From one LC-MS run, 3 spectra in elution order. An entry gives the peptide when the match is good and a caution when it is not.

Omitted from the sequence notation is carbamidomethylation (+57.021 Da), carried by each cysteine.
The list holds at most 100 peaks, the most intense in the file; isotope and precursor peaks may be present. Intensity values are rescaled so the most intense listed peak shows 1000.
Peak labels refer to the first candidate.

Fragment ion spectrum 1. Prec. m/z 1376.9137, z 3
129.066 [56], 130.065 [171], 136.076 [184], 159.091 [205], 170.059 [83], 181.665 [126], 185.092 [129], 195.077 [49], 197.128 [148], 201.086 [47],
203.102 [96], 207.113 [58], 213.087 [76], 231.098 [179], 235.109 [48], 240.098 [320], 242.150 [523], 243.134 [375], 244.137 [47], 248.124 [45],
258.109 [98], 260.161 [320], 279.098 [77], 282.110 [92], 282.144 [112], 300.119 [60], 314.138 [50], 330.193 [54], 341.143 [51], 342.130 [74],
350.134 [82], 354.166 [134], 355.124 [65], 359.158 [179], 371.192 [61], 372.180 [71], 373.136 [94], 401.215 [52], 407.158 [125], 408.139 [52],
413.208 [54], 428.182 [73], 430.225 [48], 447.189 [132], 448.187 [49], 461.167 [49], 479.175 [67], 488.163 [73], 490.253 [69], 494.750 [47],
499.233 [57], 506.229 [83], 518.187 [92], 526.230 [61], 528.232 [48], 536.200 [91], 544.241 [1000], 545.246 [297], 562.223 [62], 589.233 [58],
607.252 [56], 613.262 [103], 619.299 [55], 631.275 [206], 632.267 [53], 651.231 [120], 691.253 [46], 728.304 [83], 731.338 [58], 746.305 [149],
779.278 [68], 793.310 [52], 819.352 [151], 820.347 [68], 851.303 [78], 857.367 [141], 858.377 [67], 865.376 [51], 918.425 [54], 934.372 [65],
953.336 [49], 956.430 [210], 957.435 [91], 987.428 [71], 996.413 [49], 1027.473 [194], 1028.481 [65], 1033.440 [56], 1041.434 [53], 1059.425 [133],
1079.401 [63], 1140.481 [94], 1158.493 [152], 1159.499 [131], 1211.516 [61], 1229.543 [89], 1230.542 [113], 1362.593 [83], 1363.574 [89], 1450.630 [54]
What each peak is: y(2) = 260.161; y(4) = 490.253; y(5) = 619.299; b(3) = 300.119; b(6) = 631.275; b(7) = 746.305; b(10) = 1059.425; b(11) = 1158.493; b(12) = 1229.543; y(2)-H2O = 242.150; y(2)-NH3 = 243.134; y(3)-H2O = 371.192; y(3)-NH3 = 372.180; b(3)-H2O = 282.110; b(6)-H2O = 613.262; b(7)-H2O = 728.304; b(10)-H2O = 1041.434; b(11)-H2O = 1140.481; b(12)-H2O = 1211.516; internal EGA-H2O = 240.098; internal EGA = 258.109; internal SPP = 282.144; internal PSE = 314.138; internal SFD = 350.134; internal DEQ-H2O = 355.124; internal TEQ = 359.158; internal DEQ = 373.136; internal QDY = 407.158; internal YDE = 408.139; internal PSEV = 413.208; internal PSFD = 447.189; internal DEQD = 488.163; internal YDEQ = 536.200; internal PPSFD = 544.241; immonium Y = 136.076; immonium W = 159.091; y(2)-NH3 13C = 244.137; internal PPSFD 13C = 545.246; b(11) 13C = 1159.499; b(12) 13C = 1230.542
Assignment: DSPPSFDPSEVAGYDVATGTWSTEGAYDEQDYAETEQL selected as M+1
Confidence in the match: outside chance, 35%
Other candidates: DSPPSFDPSEVAGYDVATGTWSTEGAYDEQ(+0.98)DYAETEQL - outside chance, 25%; something unlisted - uncertain, 40%

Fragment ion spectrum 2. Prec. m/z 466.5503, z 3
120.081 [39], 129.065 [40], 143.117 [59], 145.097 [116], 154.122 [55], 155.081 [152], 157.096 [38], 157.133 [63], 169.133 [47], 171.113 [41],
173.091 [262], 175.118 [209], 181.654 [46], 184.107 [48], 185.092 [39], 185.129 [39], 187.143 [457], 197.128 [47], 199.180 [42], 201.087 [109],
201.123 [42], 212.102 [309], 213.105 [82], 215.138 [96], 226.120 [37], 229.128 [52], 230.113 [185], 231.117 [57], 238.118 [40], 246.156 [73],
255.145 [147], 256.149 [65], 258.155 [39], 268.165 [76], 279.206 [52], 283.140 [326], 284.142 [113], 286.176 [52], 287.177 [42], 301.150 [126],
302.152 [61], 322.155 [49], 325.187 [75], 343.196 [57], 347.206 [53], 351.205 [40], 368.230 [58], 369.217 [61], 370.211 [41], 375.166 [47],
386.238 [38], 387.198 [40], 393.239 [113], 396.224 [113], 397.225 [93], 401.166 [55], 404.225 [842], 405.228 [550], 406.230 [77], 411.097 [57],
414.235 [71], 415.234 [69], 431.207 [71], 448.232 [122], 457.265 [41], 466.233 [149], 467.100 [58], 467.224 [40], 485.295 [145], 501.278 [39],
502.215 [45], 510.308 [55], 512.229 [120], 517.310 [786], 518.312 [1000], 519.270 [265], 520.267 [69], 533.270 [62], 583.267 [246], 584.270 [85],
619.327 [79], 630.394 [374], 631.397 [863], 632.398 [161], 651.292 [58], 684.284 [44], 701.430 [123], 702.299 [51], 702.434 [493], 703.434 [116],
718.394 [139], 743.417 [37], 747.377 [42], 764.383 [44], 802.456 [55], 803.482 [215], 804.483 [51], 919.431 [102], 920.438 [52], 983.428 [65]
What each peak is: y(1) = 175.118; y(2) = 322.155; y(3) = 512.229; y(4) = 583.267; y(8) = 983.428; b(2) = 201.087; b(7) = 702.299; y(2)-CH4SO = 258.155; y(3)-CH4SO = 448.232; y(4)-CH4SO = 519.270; y(6)-CH4SO = 747.377; y(8)-CH4SO = 919.431; b(7)-H2O = 684.284; a(2) = 173.091; y(4) 13C = 584.270; y(8)-CH4SO 13C = 920.438
Assignment: AETLGDDIAW(+3.99)M(+15.99)R
Confidence in the match: uncertain, 40%
Other candidates: something unlisted - uncertain, 60%

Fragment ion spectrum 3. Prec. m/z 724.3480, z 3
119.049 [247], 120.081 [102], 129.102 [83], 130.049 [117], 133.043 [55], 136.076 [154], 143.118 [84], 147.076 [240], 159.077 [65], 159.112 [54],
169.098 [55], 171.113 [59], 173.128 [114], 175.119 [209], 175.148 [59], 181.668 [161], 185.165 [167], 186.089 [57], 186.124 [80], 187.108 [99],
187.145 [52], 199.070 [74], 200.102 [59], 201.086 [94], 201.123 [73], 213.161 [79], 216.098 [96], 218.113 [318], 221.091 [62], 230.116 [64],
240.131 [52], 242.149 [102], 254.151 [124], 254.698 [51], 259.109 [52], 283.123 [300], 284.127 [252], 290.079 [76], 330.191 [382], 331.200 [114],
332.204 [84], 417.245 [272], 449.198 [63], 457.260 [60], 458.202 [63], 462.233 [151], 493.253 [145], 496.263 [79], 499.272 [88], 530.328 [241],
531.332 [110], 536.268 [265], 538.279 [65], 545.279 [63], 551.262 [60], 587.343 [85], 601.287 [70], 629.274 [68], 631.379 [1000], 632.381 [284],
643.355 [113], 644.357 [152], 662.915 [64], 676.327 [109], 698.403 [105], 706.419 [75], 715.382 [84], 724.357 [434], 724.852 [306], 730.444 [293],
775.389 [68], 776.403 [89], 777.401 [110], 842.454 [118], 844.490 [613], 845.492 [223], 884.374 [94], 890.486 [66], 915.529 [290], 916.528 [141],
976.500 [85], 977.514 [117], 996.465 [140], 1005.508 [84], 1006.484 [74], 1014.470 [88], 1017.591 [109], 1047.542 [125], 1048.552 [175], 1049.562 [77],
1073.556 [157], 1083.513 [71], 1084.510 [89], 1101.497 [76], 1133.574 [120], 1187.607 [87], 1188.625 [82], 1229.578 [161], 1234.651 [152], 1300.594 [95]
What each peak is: y(1) = 175.119; y(3) = 417.245; y(4) = 530.328; y(5) = 631.379; y(6) = 730.444; y(7) = 844.490; y(8) = 915.529; b(2) = 221.091; b(4) = 462.233; b(5)-H2O = 545.279; internal GGT = 216.098; immonium C(cam) = 133.043; immonium Y = 136.076; y(4) 13C = 531.332; y(5) 13C = 632.381; y(7) 13C = 845.492; y(8) 13C = 916.528
Assignment: YGLQTMCEGGGTANVTIIER selected as M+1
Confidence in the match: probable, 90%

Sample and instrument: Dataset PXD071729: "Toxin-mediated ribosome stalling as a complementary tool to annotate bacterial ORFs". Sample species: Mycobacterium tuberculosis H37Rv. Protein digestion was performed with trypsin. Spectrometer: Orbitrap Eclipse.